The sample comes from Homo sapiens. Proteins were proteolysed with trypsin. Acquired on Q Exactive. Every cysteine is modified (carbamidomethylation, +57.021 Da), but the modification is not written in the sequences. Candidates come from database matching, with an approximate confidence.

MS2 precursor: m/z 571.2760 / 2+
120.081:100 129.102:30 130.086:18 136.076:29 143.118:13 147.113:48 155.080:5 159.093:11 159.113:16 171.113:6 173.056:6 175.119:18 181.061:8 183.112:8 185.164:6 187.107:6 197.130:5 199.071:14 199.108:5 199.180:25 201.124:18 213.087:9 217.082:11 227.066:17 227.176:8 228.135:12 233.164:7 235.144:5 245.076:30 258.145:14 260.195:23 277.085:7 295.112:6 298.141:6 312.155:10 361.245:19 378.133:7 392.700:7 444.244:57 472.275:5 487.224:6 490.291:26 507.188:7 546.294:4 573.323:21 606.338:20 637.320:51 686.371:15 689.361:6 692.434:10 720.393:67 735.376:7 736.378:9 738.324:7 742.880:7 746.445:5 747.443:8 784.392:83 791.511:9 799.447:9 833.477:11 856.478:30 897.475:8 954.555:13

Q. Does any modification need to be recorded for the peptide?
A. Yes (oxidation on M5).

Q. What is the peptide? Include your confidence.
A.
* EDIFM[Oxidation]ETLK: 99%

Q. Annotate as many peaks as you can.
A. 147.113 y1 | 260.195 y2 | 361.245 y3 | 490.291 y4 | 637.320 y5 | 784.392 y6 | 392.700 y6++ | 897.475 y7 | 245.076 b2 | 129.102 y1-H2O | 130.086 y1-NH3 | 472.275 y4-H2O | 573.323 y5-CH4SO | 720.393 y6-CH4SO | 833.477 y7-CH4SO | 227.066 b2-H2O | 487.224 b4-H2O | 217.082 a2 | 277.085 int M[Oxidation]E | 295.112 int FM[Oxidation] | 378.133 int M[Oxidation]ET | 120.081 imm. F